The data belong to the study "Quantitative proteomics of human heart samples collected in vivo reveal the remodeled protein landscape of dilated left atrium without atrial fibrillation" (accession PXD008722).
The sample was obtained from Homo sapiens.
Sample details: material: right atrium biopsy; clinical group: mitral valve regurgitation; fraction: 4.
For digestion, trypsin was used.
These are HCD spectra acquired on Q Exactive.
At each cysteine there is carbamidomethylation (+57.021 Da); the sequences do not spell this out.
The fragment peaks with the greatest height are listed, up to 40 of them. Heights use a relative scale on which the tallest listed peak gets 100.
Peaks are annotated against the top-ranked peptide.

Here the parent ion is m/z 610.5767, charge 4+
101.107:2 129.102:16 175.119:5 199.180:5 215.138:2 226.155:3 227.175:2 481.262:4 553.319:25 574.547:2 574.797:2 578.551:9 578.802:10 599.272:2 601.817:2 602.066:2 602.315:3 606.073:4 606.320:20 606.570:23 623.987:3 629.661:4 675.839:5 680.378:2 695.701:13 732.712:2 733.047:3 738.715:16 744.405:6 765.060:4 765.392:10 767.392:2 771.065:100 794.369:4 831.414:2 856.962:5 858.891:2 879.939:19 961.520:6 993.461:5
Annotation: [(175.12, "y1+"), (553.32, "y5+"), (961.52, "y9+"), (481.26, "y9++"), (680.38, "y12++"), (744.41, "y14++"), (856.96, "y16++"), (695.70, "y19+++"), (738.72, "y20+++"), (771.07, "y21+++"), (578.55, "y21++++"), (226.16, "b2+"), (629.66, "b17+++"), (101.11, "a1+"), (606.07, "precursor-H2O++++"), (606.32, "precursor-NH3++++"), (578.80, "y21++++ isotope"), (606.57, "precursor-NH3++++ isotope")]
Candidate: KPESREPQGALERPPVDHGLAR
Match confidence: 0.90
Monoisotopic mass: 2438.2779 Da; Precursor error: -0.1 ppm; Explained intensity: 72%; Bonds covered: 9 of 21; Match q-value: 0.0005; Source protein: 2-oxoadipate dehydrogenase complex component E1 (DHTKD1, Q96HY7); Organism: Homo sapiens; Observed mass: 2438.278 Da; Order taken from the database: S4-E6, P7-Q8, G9-A10, L11-R13, P14-D17, H18-A21